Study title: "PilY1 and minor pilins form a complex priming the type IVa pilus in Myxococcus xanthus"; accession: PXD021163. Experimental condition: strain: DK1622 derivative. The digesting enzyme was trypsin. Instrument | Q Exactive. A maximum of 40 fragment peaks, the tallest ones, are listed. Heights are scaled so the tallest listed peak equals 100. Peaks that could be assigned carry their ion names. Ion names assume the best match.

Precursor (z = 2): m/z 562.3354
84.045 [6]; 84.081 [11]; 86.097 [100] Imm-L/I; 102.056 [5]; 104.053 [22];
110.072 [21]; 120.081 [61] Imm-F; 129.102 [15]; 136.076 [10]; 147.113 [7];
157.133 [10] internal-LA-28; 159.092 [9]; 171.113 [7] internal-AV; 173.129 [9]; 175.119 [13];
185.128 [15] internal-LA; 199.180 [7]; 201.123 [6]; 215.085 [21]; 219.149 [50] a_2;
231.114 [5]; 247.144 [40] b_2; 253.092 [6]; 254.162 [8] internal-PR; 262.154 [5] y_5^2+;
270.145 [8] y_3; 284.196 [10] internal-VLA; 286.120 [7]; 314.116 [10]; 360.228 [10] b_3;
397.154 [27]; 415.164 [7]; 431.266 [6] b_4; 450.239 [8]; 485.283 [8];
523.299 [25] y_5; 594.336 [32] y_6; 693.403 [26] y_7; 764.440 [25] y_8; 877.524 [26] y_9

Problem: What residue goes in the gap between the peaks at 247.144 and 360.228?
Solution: The residue matching the gap of 113.084 is leucine or isoleucine (L/I), residue mass 113.084.

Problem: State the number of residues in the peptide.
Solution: Peptide length = 11 residues.

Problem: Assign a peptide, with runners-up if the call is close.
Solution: FVLAVAPRPPG
Estimated confidence: 99%

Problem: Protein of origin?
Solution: DinB-like domain-containing protein (MXAN_1647, Q1DBS4), residues 167 to 177.

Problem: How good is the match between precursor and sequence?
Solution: The calculated m/z comes out at 562.3348, for an error of +1.1 ppm.

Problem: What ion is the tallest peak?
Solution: The signal at m/z 86.097 is annotated Imm-L/I: the immonium ion of leucine or isoleucine.

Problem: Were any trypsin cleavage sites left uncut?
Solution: Zero.